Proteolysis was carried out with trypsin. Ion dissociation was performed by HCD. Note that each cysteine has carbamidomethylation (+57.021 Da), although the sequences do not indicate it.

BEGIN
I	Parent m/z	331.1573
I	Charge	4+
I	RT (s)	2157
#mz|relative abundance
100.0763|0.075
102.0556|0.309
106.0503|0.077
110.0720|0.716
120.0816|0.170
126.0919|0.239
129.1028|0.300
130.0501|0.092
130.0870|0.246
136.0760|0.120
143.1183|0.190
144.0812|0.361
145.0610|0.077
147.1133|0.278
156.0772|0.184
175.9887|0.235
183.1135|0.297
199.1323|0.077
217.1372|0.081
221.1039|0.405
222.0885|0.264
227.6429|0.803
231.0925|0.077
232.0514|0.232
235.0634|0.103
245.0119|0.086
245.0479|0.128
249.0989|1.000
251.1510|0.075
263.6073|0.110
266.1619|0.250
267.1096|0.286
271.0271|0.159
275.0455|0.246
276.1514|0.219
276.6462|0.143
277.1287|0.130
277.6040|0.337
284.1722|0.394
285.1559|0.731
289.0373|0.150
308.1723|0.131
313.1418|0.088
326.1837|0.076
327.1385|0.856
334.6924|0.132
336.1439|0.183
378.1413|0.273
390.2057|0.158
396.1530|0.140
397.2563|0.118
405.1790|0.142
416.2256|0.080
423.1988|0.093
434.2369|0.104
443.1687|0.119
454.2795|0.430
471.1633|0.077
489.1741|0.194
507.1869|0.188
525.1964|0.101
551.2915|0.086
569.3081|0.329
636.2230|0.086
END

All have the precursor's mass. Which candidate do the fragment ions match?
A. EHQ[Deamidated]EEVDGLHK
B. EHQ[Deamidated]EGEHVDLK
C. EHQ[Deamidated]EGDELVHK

EHQ[Deamidated]EEVDGLHK, listed as A. Matches (b and y ions) = 12 for A, 4 for B and 5 for C.

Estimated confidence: confident
What each peak is: {"y1": 147.1133, "y2": 284.1722, "y3": 397.2563, "y3^2": 199.1323, "y4": 454.2795, "y4^2": 227.6429, "y5": 569.3081, "y5^2": 285.1559, "y6^2": 334.6924, "b2": 267.1096, "b3": 396.1530, "b4": 525.1964, "y1-H2O": 129.1028, "y1-NH3": 130.0870, "y2-H2O": 266.1619, "y5-H2O": 551.2915, "y5-H2O^2": 276.1514, "y5-NH3^2": 276.6462, "y7-H2O^2": 390.2057, "b2-H2O": 249.0989, "b3-H2O": 378.1413, "b4-H2O": 507.1869, "b5-H2O": 636.2230, "a1": 102.0556, "internal LH": 251.1510, "internal GLH": 308.1723, "internal DGLH": 423.1988, "immonium H": 110.0720}